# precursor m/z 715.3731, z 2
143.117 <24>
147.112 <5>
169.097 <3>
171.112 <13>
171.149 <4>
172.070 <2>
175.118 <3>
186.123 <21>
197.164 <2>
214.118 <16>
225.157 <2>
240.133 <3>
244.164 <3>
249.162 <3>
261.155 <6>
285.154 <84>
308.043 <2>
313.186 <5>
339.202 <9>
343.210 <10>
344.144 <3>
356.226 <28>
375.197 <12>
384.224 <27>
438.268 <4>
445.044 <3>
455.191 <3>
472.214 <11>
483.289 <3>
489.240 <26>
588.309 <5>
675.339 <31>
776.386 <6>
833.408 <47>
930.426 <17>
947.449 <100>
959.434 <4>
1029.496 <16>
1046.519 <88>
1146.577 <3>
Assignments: a2 (143.117); y1 (147.112); b2 (171.112); int NG (172.070); y2-18 (186.123); int NV (214.118); y3 (261.155); b3 (285.154); int NVV (313.186); a4 (356.226); y4 (375.197); b4 (384.224); y5-17 (472.214); b5 (483.289); y5 (489.240); y6 (588.309); y7 (675.339); y8 (776.386); y9 (833.408); y10-17 (930.426); y10 (947.449); y11-17 (1029.496); y11 (1046.519)
Sequence: GINVVNGTSVNNGGK (confidence 99%)
PTMs: none | Formula: C58H100N20O22 | Order taken from the database: G1-I2

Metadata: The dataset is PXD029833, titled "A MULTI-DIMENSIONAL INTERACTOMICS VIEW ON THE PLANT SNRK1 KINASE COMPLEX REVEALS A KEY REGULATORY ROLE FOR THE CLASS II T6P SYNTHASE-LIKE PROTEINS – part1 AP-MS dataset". The analysed material came from Arabidopsis thaliana. The digestion used trypsin.